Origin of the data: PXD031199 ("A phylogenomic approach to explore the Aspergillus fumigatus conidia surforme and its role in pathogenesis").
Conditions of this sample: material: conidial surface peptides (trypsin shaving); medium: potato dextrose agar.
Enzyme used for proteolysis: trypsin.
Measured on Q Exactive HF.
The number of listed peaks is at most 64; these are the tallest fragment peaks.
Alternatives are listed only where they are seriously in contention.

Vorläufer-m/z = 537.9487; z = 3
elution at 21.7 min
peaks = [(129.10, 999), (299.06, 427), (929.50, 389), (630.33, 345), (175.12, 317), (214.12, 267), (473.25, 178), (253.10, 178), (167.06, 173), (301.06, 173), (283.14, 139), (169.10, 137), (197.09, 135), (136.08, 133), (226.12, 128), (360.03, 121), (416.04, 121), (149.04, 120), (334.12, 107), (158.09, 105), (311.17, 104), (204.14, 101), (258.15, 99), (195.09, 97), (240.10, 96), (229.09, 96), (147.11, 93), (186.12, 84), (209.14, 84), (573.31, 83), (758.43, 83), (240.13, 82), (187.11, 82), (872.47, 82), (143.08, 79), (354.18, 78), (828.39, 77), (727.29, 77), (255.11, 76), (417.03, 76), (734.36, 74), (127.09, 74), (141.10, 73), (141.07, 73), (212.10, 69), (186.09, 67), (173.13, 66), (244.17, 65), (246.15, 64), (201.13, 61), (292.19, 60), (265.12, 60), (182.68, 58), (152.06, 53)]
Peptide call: VNAAGNGVGNKGNANVR 90%
Mods: none
Calculated mass: 1610.8237 Da
Precursor mass error: +0.3 ppm
Intensity explained: 27%
Backbone bonds with an ion: 7 of 16
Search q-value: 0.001
Peptide ends: one end was not made by the enzyme
Order not shown by the fragments: V1-N2, A3-V8, N13-V16
Assignments: 175.12 (y1) | 573.31 (y5) | 630.33 (y6) | 758.43 (y7) | 872.47 (y8) | 929.50 (y9) | 214.12 (b2) | 158.09 (y1-NH3) | 197.09 (b2-NH3) | 186.12 (a2) | 229.09 (internal GNG)